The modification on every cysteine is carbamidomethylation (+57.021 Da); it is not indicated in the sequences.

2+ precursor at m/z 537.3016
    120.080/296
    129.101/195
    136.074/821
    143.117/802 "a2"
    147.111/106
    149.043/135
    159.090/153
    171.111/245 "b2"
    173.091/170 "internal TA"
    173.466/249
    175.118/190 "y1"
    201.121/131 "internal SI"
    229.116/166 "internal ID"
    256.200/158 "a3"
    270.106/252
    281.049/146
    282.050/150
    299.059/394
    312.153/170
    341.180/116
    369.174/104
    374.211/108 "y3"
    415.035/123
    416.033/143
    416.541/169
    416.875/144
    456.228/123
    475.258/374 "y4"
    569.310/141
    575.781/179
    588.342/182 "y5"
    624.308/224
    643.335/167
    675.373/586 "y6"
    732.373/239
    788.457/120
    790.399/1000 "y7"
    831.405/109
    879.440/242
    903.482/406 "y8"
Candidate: GIIDSITAQR
Est. probability: 0.99
Other candidates: nothing close
Elemental formula: C45H80N14O16
Mass error: +0.9 ppm
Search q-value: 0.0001
Stretches of unproven order: G1-I2, A8-Q9

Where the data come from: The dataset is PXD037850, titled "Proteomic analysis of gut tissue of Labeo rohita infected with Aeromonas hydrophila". Sampled organism(s): Labeo rohita. Experimental condition: material: intestine tissue; treatment: vehicle (PBS injection); time: 48 hours post infection. Enzyme used for proteolysis: trypsin. Spectra from Orbitrap Fusion, fragmentation method HCD.